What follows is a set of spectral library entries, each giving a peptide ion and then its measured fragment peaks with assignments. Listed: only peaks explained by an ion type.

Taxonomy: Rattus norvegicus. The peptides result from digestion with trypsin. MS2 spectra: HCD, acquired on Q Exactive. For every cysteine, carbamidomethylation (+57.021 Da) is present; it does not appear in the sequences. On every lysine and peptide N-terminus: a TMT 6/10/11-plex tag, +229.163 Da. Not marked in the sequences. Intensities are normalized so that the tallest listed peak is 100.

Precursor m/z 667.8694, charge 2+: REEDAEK
230.170   67 <intact tag>
376.275   31 <y1>
386.272   14 <b1>
487.321   3 <a2>
505.316   3 <y2>
515.314   4 <b2>
576.354   42 <y3>
616.363   3 <a3>
644.355   11 <b3>
658.862   8 <parent-18^2>
659.355   100 <parent-17^2>
691.378   8 <y4>
742.357   23 <b4-17>
759.382   68 <b4>
820.424   10 <y5>
830.414   4 <b5>
931.470   15 <a6>
949.464   17 <y6>
959.458   18 <b6>
Confidence: near certain, 99%

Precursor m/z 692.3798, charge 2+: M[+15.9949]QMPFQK
120.081   1 <imm(F)>
230.170   48 <intact tag>
376.276   15 <y1>
377.205   5 <b1>
441.265   13 <b2-64>
504.335   8 <y2>
505.263   2 <b2>
572.306   13 <b3-64>
636.306   1 <b3>
651.401   2 <y3>
660.381   100 <parent-64^2>
748.455   28 <y4>
816.425   4 <b5-64>
879.497   7 <y5>
944.480   2 <b6-64>
990.524   4 <y6-17>
1007.545   3 <y6>
Confidence: near certain, 99%